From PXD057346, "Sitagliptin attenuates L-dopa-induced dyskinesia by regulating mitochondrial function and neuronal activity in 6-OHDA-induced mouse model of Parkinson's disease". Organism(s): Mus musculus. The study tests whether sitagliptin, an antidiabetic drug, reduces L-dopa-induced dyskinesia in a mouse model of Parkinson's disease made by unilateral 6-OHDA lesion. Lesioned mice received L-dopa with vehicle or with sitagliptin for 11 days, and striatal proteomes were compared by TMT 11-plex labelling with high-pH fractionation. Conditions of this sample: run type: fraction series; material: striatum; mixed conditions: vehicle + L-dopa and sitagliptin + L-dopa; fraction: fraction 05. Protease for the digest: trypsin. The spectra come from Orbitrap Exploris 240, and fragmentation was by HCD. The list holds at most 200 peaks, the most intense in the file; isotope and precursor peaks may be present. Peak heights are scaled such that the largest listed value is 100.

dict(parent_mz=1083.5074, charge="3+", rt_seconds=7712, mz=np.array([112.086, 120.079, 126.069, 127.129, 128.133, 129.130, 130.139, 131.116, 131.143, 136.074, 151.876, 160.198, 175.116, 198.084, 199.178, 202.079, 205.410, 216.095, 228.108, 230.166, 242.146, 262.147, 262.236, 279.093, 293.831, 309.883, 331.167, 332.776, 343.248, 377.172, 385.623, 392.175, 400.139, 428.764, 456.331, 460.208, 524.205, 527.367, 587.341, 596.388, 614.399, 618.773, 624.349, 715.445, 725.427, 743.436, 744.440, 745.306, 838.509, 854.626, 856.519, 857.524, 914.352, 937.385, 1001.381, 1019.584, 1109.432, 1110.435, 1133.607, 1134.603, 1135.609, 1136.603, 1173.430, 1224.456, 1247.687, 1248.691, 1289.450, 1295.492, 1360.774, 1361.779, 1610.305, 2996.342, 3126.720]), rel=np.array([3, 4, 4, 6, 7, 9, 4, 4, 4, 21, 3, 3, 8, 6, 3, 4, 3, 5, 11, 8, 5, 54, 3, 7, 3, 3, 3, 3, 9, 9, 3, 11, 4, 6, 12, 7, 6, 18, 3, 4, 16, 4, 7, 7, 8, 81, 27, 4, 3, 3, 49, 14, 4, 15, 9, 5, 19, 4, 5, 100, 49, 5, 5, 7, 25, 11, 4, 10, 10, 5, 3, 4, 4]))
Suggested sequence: (+229.16)-LLASEIYDILQSSNLADGDSFNEM(+15.99)N(+0.98)SR
Confidence: 99%
Elemental formula: C135[13C]4H219N34[15N]O52S; Calculated monoisotopic mass: 3247.5394 Da; Intensity explained: 88%; Bonds covered: 17 of 26; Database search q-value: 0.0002; From protein: Armadillo repeat-containing protein 1 (Armc1, Q9D7A8); Residues: 101-127; Order not fixed by the main ion series: Q11-D17, G18-D19, F21-E23
Fragment matches:
* 175.116 = y1
* 262.147 = y2
* 377.172 = y3
* 524.205 = y4
* 914.352 = y7
* 1001.381 = y8
* 1173.430 = y10
* 343.248 = b1
* 456.331 = b2
* 527.367 = b3
* 614.399 = b4
* 743.436 = b5
* 856.519 = b6
* 1019.584 = b7
* 1134.603 = b8
* 1247.687 = b9
* 1360.774 = b10
* 460.208 = y4-CH4SO
* 937.385 = y8-CH4SO
* 1109.432 = y10-CH4SO
* 1224.456 = y11-CH4SO
* 1295.492 = y12-CH4SO
* 596.388 = b4-H2O
* 725.427 = b5-H2O
* 838.509 = b6-H2O
* 715.445 = a5
* 198.084 = internal QS-H2O
* 202.079 = internal SN
* 216.095 = internal QS
* 242.146 = internal LQ
* 279.093 = internal YD
* 392.175 = internal IYD
* 112.086 = imm. R-NH3
* 120.079 = imm. F
* 136.074 = imm. Y
* 230.166 = whole tag
* 127.129 = tag reporter
* 128.133 = tag reporter
* 129.130 = tag reporter
* 130.139 = tag reporter
* 131.143 = tag reporter
* 744.440 = b5 iso1
* 857.524 = b6 iso1
* 1110.435 = y10-CH4SO iso1
* 1135.609 = b8 iso1
* 1136.603 = b8 iso2
* 1248.691 = b9 iso1
* 1361.779 = b10 iso1